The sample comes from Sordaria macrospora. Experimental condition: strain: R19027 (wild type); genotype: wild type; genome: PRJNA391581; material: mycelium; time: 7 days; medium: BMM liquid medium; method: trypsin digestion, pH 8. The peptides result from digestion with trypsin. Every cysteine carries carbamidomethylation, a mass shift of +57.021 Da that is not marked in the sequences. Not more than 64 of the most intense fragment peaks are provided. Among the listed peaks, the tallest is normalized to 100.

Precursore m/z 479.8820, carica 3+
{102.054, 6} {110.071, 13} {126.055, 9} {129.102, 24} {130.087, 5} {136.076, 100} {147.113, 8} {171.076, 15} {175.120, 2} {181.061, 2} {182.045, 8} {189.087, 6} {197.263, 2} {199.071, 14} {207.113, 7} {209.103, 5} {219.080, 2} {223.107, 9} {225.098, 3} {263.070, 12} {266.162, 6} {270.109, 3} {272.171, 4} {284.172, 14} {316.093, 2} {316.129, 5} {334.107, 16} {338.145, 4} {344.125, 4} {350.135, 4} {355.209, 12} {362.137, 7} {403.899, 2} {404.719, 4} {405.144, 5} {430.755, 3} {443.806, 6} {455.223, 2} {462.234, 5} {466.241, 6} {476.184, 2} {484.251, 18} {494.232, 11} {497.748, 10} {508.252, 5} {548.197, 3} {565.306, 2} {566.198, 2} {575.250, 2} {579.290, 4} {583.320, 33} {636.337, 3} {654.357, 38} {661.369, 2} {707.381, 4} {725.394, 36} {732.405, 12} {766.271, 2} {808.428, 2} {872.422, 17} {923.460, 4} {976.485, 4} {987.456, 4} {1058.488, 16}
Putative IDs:
  ESYADM(ox)AAVEAHK - 0.99
Mods: oxidation on M6
Elemental formula: C60H92N16O23S
Theoretical neutral mass: 1436.6242 Da
Intensity explained: 77%
Bond coverage: 10 of 12
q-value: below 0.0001
Taxon: Sordaria macrospora
Neutral mass: 1436.624 Da
Order not fixed by the main ion series: E1-Y3
Matched peaks: Y immonium = 136.076 | y6 = 654.357 | y7 = 725.394 | y5 = 583.320 | y1-H2O = 129.102 | y4 = 484.251 | y8 = 872.422 | y10 = 1058.488 | int ADM(ox) = 334.107 | b2-H2O = 199.071 | y2 = 284.172 | H immonium = 110.071 | y3 = 355.209 | int DM(ox) = 263.070 | y9²⁺ = 494.232 | y1 = 147.113 | b3-H2O = 362.137 | y2-H2O = 266.162 | a1 = 102.054 | a2 = 189.087 | y4-H2O = 466.241 | int ADM(ox)A = 405.144 | int AH = 209.103 | y1-NH3 = 130.087 | y9-CH4SO²⁺ = 462.234 | y9-CH4SO = 923.460 | y7-H2O = 707.381 | int YAD = 350.135 | y9 = 987.456 | int EAH = 338.145 | b5-H2O = 548.197 | int M(ox)A = 219.080 | y8-CH4SO = 808.428 | y5-H2O = 565.306 | b7-H2O = 766.271